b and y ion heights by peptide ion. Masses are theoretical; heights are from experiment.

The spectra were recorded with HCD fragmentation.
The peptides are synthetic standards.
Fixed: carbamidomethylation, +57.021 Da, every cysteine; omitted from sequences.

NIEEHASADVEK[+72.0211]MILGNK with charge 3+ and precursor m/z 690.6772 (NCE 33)
781.348: 100 <b7>
147.113: 99 <y1>
967.412: 81 <b9>
431.261: 80 <y4>
318.177: 77 <y3>
675.386: 76 <y6>
1195.523: 68 <b11>
1004.544: 42 <y8>
875.502: 41 <y7>
544.345: 40 <y5>
228.134: 36 <b2>
1066.480: 35 <b10>
694.315: 28 <b6>
623.278: 18 <b5>
261.156: 17 <y2>
698.323: 15 <b12^2>
438.255: 14 <y7^2>
391.177: 11 <b7^2>

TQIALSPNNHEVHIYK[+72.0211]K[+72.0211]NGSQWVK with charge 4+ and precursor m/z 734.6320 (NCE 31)
230.114: 100 <b2>
1161.585: 26 <y18^2>
147.113: 21 <y1>
1205.101: 17 <y19^2>
865.110: 13 <y21^3>
343.198: 12 <b3>
902.805: 12 <y22^3>
818.416: 12 <y7>
704.360: 11 <y16^3>
704.373: 11 <y6>
1018.532: 10 <y8>
774.726: 10 <y18^3>
803.736: 9 <y19^3>
246.181: 9 <y2>
1205.591: 9 <b11>
841.431: 8 <y20^3>
897.449: 6 <b22^3>
930.472: 6 <b23^3>
1381.711: 6 <y10>
414.235: 5 <b4>
1261.643: 4 <y20^2>
647.351: 4 <y5>
763.726: 4 <b19^3>
859.436: 4 <b15^2>
999.016: 3 <y15^2>
959.495: 3 <b16^2>
609.828: 3 <y9^2>
1631.854: 3 <y12>
1056.037: 2 <y16^2>
509.769: 2 <y8^2>
1113.059: 2 <y17^2>
1076.548: 2 <b10>
560.319: 1 <y4>
825.446: 1 <b8>
747.901: 1 <y11^2>
1218.648: 1 <y9>
481.244: 1 <b13^3>
432.261: 1 <y3>
461.242: 1 <y10^3>
1252.630: 1 <b21^2>
527.319: 1 <b5>
538.778: 1 <b10^2>
865.965: 1 <y13^2>

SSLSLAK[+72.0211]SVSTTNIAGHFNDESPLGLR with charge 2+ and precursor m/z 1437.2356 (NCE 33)
771.436: 100 <y7>
555.361: 88 <y5>
642.393: 73 <y6>
1284.633: 67 <y11>
175.119: 58 <y1>
345.224: 54 <y3>
1412.692: 52 <y13>

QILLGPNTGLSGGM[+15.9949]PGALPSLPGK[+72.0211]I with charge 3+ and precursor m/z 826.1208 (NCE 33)
486.292: 100 <y4>
512.805: 69 <y10^2>
1024.604: 50 <y10>
561.332: 40 <y11^2>
1121.656: 37 <y11>
332.218: 28 <y2>
242.150: 25 <b2>
355.234: 24 <b3>
783.461: 13 <y7>
1355.699: 12 <b14>
1208.663: 12 <b13>
1007.588: 11 <b10>
468.318: 8 <b4>
894.504: 7 <b9>
599.376: 6 <y5>
820.440: 5 <y17^2>
525.340: 5 <b5>
389.239: 4 <y3>
1094.620: 4 <b11>
976.512: 3 <y20^2>
896.545: 3 <y8>
132.102: 3 <y1>

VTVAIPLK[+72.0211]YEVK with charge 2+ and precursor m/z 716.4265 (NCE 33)
948.540: 100 <y7>
371.229: 26 <b4>
201.123: 20 <b2>
1132.661: 14 <y9>
1061.624: 14 <y8>
300.192: 13 <b3>
538.287: 10 <y4>
474.774: 8 <y7^2>
1231.730: 7 <y10>
738.403: 7 <y5>
147.113: 4 <y1>
246.181: 4 <y2>
851.487: 3 <y6>
375.224: 2 <y3>
484.313: 2 <b5>
1332.777: 1 <y11>

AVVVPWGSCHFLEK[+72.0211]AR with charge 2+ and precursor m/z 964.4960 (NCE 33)
270.181: 100 <b3>
171.113: 62 <b2>
972.526: 13 <y7>
835.467: 13 <y6>
446.272: 12 <y3>
1276.610: 10 <y10>
175.119: 10 <y1>
688.399: 10 <y5>
575.315: 6 <y4>
369.250: 5 <b4>
638.809: 3 <y10^2>
246.156: 3 <y2>

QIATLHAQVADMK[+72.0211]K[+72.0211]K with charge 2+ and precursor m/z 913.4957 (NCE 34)
347.229: 100 <y2>
1162.614: 93 <y9>
1299.673: 81 <y10>
864.450: 58 <y6>
678.385: 49 <y4>
547.345: 40 <y3>
242.150: 37 <b2>
650.340: 31 <y10^2>
1279.646: 31 <b12>
793.412: 31 <y5>
1091.577: 30 <y8>
963.518: 29 <y7>
147.113: 28 <y1>
1479.762: 20 <b13>
1513.804: 20 <y12>
735.415: 20 <b7>
1584.841: 18 <y13>
414.235: 18 <b4>
792.924: 18 <y13^2>
1412.757: 17 <y11>
863.473: 16 <b8>
313.187: 16 <b3>
664.378: 15 <b6>
1148.606: 13 <b11>
962.542: 10 <b9>
706.882: 8 <y11^2>
757.406: 8 <y12^2>
1033.579: 8 <b10>

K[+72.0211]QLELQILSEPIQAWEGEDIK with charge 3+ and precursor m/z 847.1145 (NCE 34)
812.451: 100 <b6>
1285.642: 100 <y11>
925.535: 68 <b7>
947.447: 55 <y8>
571.309: 52 <b4>
876.410: 50 <y7>
561.288: 50 <y5>
684.393: 48 <b5>
147.113: 46 <y1>
329.182: 46 <b2>
1075.505: 43 <y9>
690.330: 30 <y6>
1501.717: 30 <y13>
442.266: 30 <b3>
260.197: 29 <y2>
643.325: 25 <y11^2>
463.271: 12 <b7^2>

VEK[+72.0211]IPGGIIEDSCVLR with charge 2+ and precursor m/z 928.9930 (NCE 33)
429.234: 100 <b3>
175.119: 28 <y1>
229.118: 9 <b2>
1218.615: 7 <y11>
288.203: 5 <y2>
542.318: 4 <b4>
1223.652: 4 <b11>
1161.593: 3 <y10>
387.271: 2 <y3>

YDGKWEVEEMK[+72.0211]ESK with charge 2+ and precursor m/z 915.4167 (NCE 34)
1051.498: 100 <y8>
1180.540: 97 <y9>
1366.620: 96 <y10>
952.429: 86 <y7>
234.145: 68 <y2>
563.304: 66 <y4>
650.293: 58 <b5>
694.344: 57 <y5>
823.387: 48 <y6>
147.113: 44 <y1>
279.098: 43 <b2>
363.187: 34 <y3>
464.214: 27 <b4>
779.336: 27 <b6>
336.119: 25 <b3>
878.404: 15 <b7>
1007.447: 12 <b8>

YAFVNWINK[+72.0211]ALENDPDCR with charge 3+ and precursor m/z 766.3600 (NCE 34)
175.119: 100 <y1>
235.108: 54 <b2>
382.176: 37 <b3>
781.367: 18 <b6>
894.451: 13 <b7>
595.287: 8 <b5>

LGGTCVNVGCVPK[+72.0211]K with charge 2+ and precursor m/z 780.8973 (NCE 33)
444.282: 100 <y3>
347.229: 11 <y2>
147.113: 8 <y1>
543.350: 8 <y4>
228.134: 5 <b3>
171.113: 5 <b2>
329.182: 5 <b4>
858.414: 4 <b9>
695.844: 3 <y12^2>
760.402: 2 <y6>

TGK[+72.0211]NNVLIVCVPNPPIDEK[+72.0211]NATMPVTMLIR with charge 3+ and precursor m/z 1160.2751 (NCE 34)
999.524: 100 <y17^2>
829.496: 60 <y7>
175.119: 33 <y1>
1061.585: 23 <y9>
1246.665: 22 <y11>
799.431: 20 <b7>
960.537: 17 <y8>
1132.622: 14 <y10>
686.347: 13 <b6>
912.515: 13 <b8>
1575.823: 12 <y13>
633.375: 9 <y5>
1690.850: 8 <y14>
587.278: 8 <b5>
288.203: 7 <y2>
1900.987: 7 <y16>
732.444: 6 <y6>